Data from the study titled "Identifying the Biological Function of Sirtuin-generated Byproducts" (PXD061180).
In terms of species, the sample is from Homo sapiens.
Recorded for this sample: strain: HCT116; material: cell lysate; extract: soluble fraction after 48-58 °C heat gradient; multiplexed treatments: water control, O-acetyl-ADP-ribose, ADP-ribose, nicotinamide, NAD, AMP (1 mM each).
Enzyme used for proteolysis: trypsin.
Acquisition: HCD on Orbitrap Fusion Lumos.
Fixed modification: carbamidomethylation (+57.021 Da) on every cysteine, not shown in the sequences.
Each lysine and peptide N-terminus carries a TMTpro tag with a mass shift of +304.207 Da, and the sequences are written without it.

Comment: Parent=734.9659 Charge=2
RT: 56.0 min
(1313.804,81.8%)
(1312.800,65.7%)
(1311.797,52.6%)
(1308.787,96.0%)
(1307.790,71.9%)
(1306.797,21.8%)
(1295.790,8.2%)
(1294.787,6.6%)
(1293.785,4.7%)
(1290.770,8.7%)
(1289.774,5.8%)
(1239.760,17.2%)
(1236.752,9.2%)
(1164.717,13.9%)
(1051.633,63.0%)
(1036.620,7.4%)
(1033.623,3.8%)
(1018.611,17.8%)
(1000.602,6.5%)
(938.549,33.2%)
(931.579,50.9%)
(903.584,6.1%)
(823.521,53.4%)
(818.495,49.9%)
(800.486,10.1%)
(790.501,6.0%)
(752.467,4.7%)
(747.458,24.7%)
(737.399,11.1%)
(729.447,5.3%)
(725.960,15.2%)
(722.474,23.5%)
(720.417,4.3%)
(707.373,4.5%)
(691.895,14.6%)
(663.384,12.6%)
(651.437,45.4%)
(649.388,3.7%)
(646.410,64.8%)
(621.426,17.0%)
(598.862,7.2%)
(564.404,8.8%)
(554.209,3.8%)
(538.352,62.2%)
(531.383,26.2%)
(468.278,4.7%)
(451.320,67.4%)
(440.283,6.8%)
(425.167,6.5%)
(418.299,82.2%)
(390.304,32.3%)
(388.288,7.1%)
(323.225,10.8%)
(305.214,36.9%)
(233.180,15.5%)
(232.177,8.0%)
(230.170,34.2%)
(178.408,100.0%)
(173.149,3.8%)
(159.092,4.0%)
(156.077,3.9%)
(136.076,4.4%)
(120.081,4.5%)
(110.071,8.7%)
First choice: ILDTALSK
Match confidence: very high, 99%
Error: +1.0 ppm; Intensity explained: 50%; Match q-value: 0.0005; From protein: Porphobilinogen deaminase (HMBS, P08397); Observed mass: 1467.917 Da; Order not fixed by the main ion series: none
Fragment assignments:
(1313.804,81.8%) (unassigned)
(1312.800,65.7%) (unassigned)
(1311.797,52.6%) (unassigned)
(1308.787,96.0%) (unassigned)
(1307.790,71.9%) (unassigned)
(1306.797,21.8%) (unassigned)
(1295.790,8.2%) (unassigned)
(1294.787,6.6%) (unassigned)
(1293.785,4.7%) (unassigned)
(1290.770,8.7%) (unassigned)
(1289.774,5.8%) (unassigned)
(1239.760,17.2%) (unassigned)
(1236.752,9.2%) (unassigned)
(1164.717,13.9%) (unassigned)
(1051.633,63.0%) (y7)
(1036.620,7.4%) (unassigned)
(1033.623,3.8%) (y7-H2O)
(1018.611,17.8%) (b7)
(1000.602,6.5%) (b7-H2O)
(938.549,33.2%) (y6)
(931.579,50.9%) (b6)
(903.584,6.1%) (a6)
(823.521,53.4%) (y5)
(818.495,49.9%) (b5)
(800.486,10.1%) (b5-H2O)
(790.501,6.0%) (a5)
(752.467,4.7%) (unassigned)
(747.458,24.7%) (b4)
(737.399,11.1%) (unassigned)
(729.447,5.3%) (b4-H2O)
(725.960,15.2%) (precursor-H2O^2+)
(722.474,23.5%) (y4)
(720.417,4.3%) (unassigned)
(707.373,4.5%) (unassigned)
(691.895,14.6%) (unassigned)
(663.384,12.6%) (unassigned)
(651.437,45.4%) (y3)
(649.388,3.7%) (unassigned)
(646.410,64.8%) (b3)
(621.426,17.0%) (unassigned)
(598.862,7.2%) (unassigned)
(564.404,8.8%) (unassigned)
(554.209,3.8%) (unassigned)
(538.352,62.2%) (y2)
(531.383,26.2%) (b2)
(468.278,4.7%) (unassigned)
(451.320,67.4%) (y1)
(440.283,6.8%) (unassigned)
(425.167,6.5%) (unassigned)
(418.299,82.2%) (b1)
(390.304,32.3%) (a1)
(388.288,7.1%) (unassigned)
(323.225,10.8%) (unassigned)
(305.214,36.9%) (cleaved tag)
(233.180,15.5%) (unassigned)
(232.177,8.0%) (unassigned)
(230.170,34.2%) (unassigned)
(178.408,100.0%) (unassigned)
(173.149,3.8%) (unassigned)
(159.092,4.0%) (unassigned)
(156.077,3.9%) (unassigned)
(136.076,4.4%) (unassigned)
(120.081,4.5%) (unassigned)
(110.071,8.7%) (unassigned)